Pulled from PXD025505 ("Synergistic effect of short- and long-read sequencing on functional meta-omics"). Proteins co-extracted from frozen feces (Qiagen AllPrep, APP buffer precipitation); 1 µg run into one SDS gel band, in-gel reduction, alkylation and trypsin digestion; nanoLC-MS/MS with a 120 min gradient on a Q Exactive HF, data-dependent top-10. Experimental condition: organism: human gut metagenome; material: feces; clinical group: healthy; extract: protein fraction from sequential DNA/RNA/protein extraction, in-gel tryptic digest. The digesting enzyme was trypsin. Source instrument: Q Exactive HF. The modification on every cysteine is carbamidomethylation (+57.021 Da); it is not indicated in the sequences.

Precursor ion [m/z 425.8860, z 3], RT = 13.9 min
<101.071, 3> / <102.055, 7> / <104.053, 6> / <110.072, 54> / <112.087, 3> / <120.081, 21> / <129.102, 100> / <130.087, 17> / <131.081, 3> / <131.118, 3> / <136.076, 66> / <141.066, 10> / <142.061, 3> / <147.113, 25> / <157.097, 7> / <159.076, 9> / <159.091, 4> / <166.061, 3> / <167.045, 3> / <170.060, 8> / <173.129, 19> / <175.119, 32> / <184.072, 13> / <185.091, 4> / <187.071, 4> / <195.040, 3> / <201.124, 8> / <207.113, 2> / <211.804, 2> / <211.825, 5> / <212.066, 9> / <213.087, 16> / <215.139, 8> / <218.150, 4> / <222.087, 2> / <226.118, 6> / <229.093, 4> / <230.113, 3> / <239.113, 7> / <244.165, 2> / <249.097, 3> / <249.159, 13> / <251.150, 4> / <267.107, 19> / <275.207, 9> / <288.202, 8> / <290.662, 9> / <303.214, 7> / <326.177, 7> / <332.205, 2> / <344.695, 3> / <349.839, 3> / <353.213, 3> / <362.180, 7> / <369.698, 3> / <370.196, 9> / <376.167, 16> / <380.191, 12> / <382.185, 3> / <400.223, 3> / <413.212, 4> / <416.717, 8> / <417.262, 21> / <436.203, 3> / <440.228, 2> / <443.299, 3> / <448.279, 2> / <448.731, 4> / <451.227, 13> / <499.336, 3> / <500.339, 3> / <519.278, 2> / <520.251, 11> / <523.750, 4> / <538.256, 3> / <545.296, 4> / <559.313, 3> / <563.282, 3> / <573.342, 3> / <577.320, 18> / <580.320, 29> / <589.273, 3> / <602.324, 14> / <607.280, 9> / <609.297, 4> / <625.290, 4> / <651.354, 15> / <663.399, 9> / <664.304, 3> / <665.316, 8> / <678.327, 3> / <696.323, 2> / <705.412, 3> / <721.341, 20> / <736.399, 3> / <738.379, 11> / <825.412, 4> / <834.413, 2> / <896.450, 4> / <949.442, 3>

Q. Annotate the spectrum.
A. 175.119 -> y1 +R, 303.214 -> y2 +K, 417.262 -> y3 +N, 580.320 -> y4 +Y, 290.662 -> y4++, 651.354 -> y5 +A, 326.177 -> y5++, 738.379 -> y6 +S, 369.698 -> y6++, 825.412 -> y7 +S, 413.212 -> y7++, 896.450 -> y8 +A, 448.731 -> y8++, 267.107 -> b2 +HE, 380.191 -> b3 +L, 451.227 -> b4 +A, 226.118 -> b4++, 538.256 -> b5 +S, 625.290 -> b6 +S, 696.323 -> b7 +A, 400.223 -> y3-NH3, 563.282 -> y4-NH3, 440.228 -> y8-NH3++, 249.097 -> b2-H2O, 362.180 -> b3-H2O, 520.251 -> b5-H2O, 607.280 -> b6-H2O, 678.327 -> b7-H2O, 239.113 -> a2, 131.081 -> AS-CO internal, 141.066 -> AS-H2O internal, 159.076 -> AS internal, 102.055 -> imm(E), 110.072 -> imm(H), 112.087 -> imm(R-NH3), 136.076 -> imm(Y)

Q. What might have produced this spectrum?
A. HELASSAYNKR - 99%

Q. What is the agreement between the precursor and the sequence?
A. The m/z calculates to 425.8862, so the error is -0.5 ppm.

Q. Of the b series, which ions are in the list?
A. b2, b3, b4, b5, b6 and b7.

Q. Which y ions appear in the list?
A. y1, y2, y3, y4, y5, y6, y7 and y8.

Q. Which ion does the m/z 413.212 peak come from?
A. The peak at m/z 413.212 is assigned to y7++, which represents the last 7 residues (SSAYNKR), charge 2+.